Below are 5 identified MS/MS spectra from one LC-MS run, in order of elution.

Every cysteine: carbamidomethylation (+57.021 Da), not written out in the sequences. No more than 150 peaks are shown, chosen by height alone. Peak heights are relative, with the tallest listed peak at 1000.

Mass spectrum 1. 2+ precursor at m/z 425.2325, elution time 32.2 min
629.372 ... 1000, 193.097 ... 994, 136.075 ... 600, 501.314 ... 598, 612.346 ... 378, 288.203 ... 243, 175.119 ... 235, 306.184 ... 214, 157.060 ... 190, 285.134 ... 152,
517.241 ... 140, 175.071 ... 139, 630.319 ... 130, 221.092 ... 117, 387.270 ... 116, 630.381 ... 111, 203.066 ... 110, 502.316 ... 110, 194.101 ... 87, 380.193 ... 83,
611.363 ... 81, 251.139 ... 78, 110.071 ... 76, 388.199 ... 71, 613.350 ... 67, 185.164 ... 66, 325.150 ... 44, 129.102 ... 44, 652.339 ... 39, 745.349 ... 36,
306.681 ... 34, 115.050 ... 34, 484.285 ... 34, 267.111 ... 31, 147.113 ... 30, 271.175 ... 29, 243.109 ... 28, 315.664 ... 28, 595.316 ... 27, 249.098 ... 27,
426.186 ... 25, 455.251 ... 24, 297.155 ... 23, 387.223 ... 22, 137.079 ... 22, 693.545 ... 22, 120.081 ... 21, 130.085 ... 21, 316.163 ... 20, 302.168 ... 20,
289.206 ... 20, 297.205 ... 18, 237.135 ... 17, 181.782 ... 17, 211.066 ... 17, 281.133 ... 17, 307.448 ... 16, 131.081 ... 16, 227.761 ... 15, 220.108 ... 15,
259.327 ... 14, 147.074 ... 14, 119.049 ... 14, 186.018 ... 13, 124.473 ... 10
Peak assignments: 175.119 [y(1)] | 288.203 [y(2)] | 387.270 [y(3)] | 501.314 [y(4)] | 629.372 [y(5)] | 221.092 [b(2)] | 271.175 [y(2)-NH3] | 484.285 [y(4)-NH3] | 612.346 [y(5)-NH3] | 193.097 [a(2)] | 243.109 [internal QN] | 136.075 [immonium Y] | 137.079 [immonium Y isotope] | 194.101 [a(2) isotope] | 289.206 [y(2) isotope] | 502.316 [y(4) isotope] | 613.350 [y(5)-NH3 isotope]
Putative peptide: GYQNVLR 99%
Elemental formula: C37H60N12O11
Matched intensity: 66%
Stretches of unproven order: G1-Y2

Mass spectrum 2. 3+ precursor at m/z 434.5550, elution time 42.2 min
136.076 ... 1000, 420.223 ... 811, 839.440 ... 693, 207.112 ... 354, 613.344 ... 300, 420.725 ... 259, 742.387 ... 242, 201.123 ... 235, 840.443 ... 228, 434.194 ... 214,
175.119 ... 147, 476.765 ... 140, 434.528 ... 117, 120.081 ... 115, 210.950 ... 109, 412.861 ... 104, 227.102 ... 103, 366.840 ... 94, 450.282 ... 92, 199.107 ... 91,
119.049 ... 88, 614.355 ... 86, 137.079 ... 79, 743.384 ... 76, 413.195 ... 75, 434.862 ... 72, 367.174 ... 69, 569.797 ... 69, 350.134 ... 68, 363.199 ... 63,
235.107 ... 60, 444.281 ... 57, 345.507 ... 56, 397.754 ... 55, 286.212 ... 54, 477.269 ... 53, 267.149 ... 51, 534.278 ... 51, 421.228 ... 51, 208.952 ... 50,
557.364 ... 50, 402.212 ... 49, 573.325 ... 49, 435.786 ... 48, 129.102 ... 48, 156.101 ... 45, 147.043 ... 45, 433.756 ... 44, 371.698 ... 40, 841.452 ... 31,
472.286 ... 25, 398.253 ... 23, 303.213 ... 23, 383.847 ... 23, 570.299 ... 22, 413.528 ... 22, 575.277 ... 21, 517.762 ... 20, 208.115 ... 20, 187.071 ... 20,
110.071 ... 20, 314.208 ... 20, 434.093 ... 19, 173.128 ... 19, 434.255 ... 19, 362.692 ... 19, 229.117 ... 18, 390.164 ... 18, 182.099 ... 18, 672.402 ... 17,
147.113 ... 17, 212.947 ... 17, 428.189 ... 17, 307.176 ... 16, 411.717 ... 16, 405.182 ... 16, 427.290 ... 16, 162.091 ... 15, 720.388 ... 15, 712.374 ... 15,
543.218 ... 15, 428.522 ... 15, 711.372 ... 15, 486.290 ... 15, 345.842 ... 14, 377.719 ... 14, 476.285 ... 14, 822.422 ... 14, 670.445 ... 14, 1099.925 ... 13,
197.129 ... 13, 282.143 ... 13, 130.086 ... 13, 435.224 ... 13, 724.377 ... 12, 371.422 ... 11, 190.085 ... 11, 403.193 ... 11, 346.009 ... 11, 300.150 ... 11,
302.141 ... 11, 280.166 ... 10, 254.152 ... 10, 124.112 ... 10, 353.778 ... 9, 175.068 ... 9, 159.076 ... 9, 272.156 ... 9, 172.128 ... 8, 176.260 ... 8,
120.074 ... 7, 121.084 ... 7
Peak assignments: 175.119 [y(1)] | 303.213 [y(2)] | 450.282 [y(3)] | 613.344 [y(4)] | 307.176 [y(4)(2+)] | 742.387 [y(5)] | 371.698 [y(5)(2+)] | 839.440 [y(6)] | 420.223 [y(6)(2+)] | 476.765 [y(7)(2+)] | 534.278 [y(8)(2+)] | 569.797 [y(9)(2+)] | 235.107 [b(2)] | 350.134 [b(3)] | 724.377 [y(5)-H2O] | 362.692 [y(5)-H2O(2+)] | 207.112 [a(2)] | 159.076 [internal AD-CO] | 187.071 [internal AD] | 199.107 [internal PE-CO] | 201.123 [internal DL-CO] | 227.102 [internal PE] | 229.117 [internal DL] | 390.164 [internal PEY] | 120.081 [immonium F] | 136.076 [immonium Y] | 121.084 [immonium F isotope] | 137.079 [immonium Y isotope] | 208.115 [a(2) isotope] | 420.725 [y(6)(2+) isotope] | 421.228 [y(6)(2+) 2nd isotope] | 477.269 [y(7)(2+) isotope] | 570.299 [y(9)(2+) isotope] | 743.384 [y(5) isotope] | 840.443 [y(6) isotope] | 841.452 [y(6) 2nd isotope]
Putative peptide: YADLPEYFKR 99%
Elemental formula: C62H88N14O17
Matched intensity: 69%
Stretches of unproven order: none

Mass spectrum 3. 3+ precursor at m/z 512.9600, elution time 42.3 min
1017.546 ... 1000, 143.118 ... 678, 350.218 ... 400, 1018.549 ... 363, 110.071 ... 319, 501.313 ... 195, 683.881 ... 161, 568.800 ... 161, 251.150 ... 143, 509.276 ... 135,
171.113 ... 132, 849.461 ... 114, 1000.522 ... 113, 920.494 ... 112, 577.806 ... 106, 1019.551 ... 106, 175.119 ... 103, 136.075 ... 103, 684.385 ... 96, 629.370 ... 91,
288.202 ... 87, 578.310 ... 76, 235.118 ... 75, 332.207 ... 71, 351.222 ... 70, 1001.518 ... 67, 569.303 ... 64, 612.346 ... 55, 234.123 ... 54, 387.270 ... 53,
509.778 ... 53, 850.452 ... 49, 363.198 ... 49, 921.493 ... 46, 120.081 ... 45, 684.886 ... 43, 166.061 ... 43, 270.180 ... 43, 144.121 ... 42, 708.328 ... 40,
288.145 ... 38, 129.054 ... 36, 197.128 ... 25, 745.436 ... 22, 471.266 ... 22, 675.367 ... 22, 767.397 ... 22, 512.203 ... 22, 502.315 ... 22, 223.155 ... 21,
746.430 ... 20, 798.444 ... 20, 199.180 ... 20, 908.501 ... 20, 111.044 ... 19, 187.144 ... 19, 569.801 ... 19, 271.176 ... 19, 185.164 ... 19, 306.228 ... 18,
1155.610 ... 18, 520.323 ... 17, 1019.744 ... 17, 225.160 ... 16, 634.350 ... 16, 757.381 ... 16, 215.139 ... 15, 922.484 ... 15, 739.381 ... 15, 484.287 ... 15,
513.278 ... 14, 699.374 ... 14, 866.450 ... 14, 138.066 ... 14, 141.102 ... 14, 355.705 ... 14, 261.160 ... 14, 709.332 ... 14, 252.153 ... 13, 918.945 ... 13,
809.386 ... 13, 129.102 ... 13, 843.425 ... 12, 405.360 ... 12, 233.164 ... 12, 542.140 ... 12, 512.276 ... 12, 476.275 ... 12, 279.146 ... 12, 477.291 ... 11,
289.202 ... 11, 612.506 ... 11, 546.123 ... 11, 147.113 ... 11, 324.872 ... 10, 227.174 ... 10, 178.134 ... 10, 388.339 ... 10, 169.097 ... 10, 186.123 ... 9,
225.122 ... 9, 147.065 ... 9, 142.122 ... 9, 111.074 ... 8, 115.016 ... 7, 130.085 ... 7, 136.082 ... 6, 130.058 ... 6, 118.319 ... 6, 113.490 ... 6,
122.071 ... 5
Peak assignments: 175.119 [y(1)] | 288.202 [y(2)] | 387.270 [y(3)] | 501.313 [y(4)] | 629.370 [y(5)] | 849.461 [y(7)] | 920.494 [y(8)] | 1017.546 [y(9)] | 509.276 [y(9)(2+)] | 577.806 [y(10)(2+)] | 634.350 [y(11)(2+)] | 683.881 [y(12)(2+)] | 171.113 [b(2)] | 270.180 [b(3)] | 520.323 [b(5)] | 745.436 [b(8)] | 908.501 [b(9)] | 271.176 [y(2)-NH3] | 484.287 [y(4)-NH3] | 612.346 [y(5)-NH3] | 1000.522 [y(9)-NH3] | 675.367 [y(12)-NH3(2+)] | 143.118 [a(2)] | 141.102 [internal PA-CO] | 169.097 [internal PA] | 223.155 [internal LH-CO] | 235.118 [internal HP] | 251.150 [internal LH] | 350.218 [internal VLH] | 110.071 [immonium H] | 136.075 [immonium Y] | 111.074 [immonium H isotope] | 144.121 [a(2) isotope] | 252.153 [internal LH isotope] | 351.222 [internal VLH isotope] | 502.315 [y(4) isotope] | 509.778 [y(9)(2+) isotope] | 578.310 [y(10)(2+) isotope] | 684.385 [y(12)(2+) isotope] | 684.886 [y(12)(2+) 2nd isotope] | 921.493 [y(8) isotope] | 1001.518 [y(9)-NH3 isotope] | 1018.549 [y(9) isotope] | 1019.551 [y(9) 2nd isotope]
Putative peptide: GIVLHPAGYQNVLR 99%
Elemental formula: C70H113N21O18
Matched intensity: 79%
Stretches of unproven order: G1-I2

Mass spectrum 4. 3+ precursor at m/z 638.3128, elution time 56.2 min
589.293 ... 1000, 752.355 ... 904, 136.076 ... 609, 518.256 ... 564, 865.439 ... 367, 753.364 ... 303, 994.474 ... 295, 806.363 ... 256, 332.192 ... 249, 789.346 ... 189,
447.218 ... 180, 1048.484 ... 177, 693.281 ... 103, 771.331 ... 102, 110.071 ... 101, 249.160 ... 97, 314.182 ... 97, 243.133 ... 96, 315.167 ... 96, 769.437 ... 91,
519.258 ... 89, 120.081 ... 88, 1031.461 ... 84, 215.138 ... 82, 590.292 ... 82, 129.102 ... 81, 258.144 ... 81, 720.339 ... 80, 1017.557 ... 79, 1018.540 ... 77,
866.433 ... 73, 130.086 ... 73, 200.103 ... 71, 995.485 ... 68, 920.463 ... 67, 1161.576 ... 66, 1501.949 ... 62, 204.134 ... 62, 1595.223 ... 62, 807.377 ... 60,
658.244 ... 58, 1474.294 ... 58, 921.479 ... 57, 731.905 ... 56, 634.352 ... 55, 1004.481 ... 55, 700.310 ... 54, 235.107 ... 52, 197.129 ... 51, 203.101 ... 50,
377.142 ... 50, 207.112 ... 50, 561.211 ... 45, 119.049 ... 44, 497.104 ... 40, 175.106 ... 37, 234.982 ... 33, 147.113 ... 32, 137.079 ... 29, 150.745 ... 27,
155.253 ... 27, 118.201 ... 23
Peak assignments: 147.113 [y(1)] | 204.134 [y(2)] | 332.192 [y(3)] | 447.218 [y(4)] | 518.256 [y(5)] | 589.293 [y(6)] | 752.355 [y(7)] | 865.439 [y(8)] | 994.474 [y(9)] | 203.101 [b(2)] | 693.281 [b(6)] | 806.363 [b(7)] | 1048.484 [b(9)] | 1161.576 [b(10)] | 129.102 [y(1)-H2O] | 130.086 [y(1)-NH3] | 314.182 [y(3)-H2O] | 315.167 [y(3)-NH3] | 789.346 [b(7)-NH3] | 1031.461 [b(9)-NH3] | 175.106 [a(2)] | 207.112 [internal YA-CO] | 215.138 [internal LE-CO] | 235.107 [internal YA] | 243.133 [internal LE] | 377.142 [internal NFD] | 120.081 [immonium F] | 136.076 [immonium Y] | 137.079 [immonium Y isotope] | 519.258 [y(5) isotope] | 590.292 [y(6) isotope] | 753.364 [y(7) isotope] | 995.485 [y(9) isotope]
Putative peptide: TTNFDNLLELYAADQGK 99%
Elemental formula: C84H129N21O30
Matched intensity: 79%
Stretches of unproven order: N3-N6

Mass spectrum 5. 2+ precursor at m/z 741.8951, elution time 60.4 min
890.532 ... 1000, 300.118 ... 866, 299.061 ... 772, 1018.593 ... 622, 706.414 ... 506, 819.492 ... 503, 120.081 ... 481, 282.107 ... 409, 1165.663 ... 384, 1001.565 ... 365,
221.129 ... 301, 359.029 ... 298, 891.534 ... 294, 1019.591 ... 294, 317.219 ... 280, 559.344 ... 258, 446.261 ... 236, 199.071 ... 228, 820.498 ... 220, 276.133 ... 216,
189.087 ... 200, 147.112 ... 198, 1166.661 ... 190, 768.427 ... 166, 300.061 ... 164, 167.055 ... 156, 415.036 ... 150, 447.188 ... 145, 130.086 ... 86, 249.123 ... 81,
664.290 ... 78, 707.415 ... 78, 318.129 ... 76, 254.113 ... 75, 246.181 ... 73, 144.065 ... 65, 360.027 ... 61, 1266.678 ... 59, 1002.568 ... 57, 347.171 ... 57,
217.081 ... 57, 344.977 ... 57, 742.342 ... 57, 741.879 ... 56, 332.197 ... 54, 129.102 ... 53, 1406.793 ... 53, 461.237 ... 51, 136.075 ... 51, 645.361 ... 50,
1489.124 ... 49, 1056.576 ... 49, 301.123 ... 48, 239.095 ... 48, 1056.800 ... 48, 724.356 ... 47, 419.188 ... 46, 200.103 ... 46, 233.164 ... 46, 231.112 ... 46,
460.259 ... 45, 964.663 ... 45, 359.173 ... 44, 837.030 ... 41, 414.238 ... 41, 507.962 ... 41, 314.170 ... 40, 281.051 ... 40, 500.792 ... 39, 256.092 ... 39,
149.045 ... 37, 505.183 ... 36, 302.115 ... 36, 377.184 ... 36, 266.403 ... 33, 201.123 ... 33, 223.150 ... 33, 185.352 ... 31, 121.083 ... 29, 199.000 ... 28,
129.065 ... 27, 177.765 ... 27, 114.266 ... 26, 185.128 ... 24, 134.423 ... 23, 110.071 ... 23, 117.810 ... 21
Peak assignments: 147.112 [y(1)] | 246.181 [y(2)] | 317.219 [y(3)] | 446.261 [y(4)] | 559.344 [y(5)] | 706.414 [y(6)] | 819.492 [y(7)] | 890.532 [y(8)] | 1018.593 [y(9)] | 1165.663 [y(10)] | 217.081 [b(2)] | 318.129 [b(3)] | 664.290 [b(6)] | 129.102 [y(1)-H2O] | 130.086 [y(1)-NH3] | 1001.565 [y(9)-NH3] | 500.792 [y(9)-H2O(2+)] | 199.071 [b(2)-H2O] | 300.118 [b(3)-H2O] | 447.188 [b(4)-H2O] | 189.087 [a(2)] | 185.128 [internal AL] | 200.103 [internal QA] | 221.129 [internal TF-CO] | 231.112 [internal TF-H2O] | 249.123 [internal TF] | 276.133 [internal FQ] | 314.170 [internal LEA] | 332.197 [internal ALF] | 347.171 [internal FQA] | 359.173 [internal TFQ-H2O] | 377.184 [internal TFQ] | 461.237 [internal FLEA] | 120.081 [immonium F] | 121.083 [immonium F isotope] | 301.123 [b(3)-H2O isotope] | 707.415 [y(6) isotope] | 820.498 [y(7) isotope] | 891.534 [y(8) isotope] | 1002.568 [y(9)-NH3 isotope] | 1019.591 [y(9) isotope] | 1166.661 [y(10) isotope]
Putative peptide: DTTFQALFLEAVK 99%
Elemental formula: C69H107N15O21
Matched intensity: 71%
Stretches of unproven order: D1-T2

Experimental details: The sample under study is from Homo sapiens. Fragmentation method: HCD.